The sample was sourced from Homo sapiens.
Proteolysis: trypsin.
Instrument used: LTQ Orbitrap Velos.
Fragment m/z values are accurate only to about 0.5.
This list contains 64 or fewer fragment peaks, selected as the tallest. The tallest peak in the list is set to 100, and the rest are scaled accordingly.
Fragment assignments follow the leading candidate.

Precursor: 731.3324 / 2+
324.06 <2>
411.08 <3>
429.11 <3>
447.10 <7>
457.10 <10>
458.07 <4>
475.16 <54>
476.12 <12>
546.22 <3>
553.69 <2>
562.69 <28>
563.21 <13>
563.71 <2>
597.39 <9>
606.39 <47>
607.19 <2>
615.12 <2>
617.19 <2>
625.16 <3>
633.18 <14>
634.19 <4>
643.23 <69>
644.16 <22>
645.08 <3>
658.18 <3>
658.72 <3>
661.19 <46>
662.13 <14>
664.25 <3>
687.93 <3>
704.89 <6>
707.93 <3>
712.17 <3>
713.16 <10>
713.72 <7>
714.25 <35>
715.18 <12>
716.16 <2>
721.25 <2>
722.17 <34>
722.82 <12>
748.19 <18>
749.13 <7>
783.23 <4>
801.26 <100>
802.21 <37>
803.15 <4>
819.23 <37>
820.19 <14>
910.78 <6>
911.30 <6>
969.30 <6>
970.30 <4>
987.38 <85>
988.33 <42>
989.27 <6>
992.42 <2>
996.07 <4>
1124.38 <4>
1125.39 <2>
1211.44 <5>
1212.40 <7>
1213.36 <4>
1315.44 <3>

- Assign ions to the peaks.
  801.26 [y_8] | 987.38 [y_9] | 643.23 [y_6] | 475.16 [y_4 or b_4] | 606.39 [y_11 2+] | 661.19 [b_5] | 988.33 [y_9 isotope] | 802.21 [y_8 isotope] | 819.23 [b_7] | 714.25 [y_7] | 722.17 [precursor-H2O 2+] | 562.69 [y_10 2+] | 644.16 [y_6 isotope] | 748.19 [b_6] | 820.19 [b_7 isotope] | 633.18 [a_5] | 662.13 [b_5 isotope] | 715.18 [y_7 isotope] | 457.10 [b_4-H2O or y_4-H2O] | 597.39 [y_11-H2O 2+] | 1212.40 [b_11] | 749.13 [b_6 isotope] | 447.10 [a_4] | 1211.44 [y_11] | 1124.38 [y_10] | 783.23 [y_8-H2O] | 1213.36 [b_11 isotope] | 687.93 [y_12 2+] | 1315.44 [b_12] | 546.22 [y_5] | 1125.39 [y_10 isotope]

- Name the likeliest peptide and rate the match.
  SYSHWSAPAPQCK
P(correct): 99%

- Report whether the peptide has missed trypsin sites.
  Zero missed sites.

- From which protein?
  C4b-binding protein alpha chain (C4BPA, P04003), residues 469 to 481.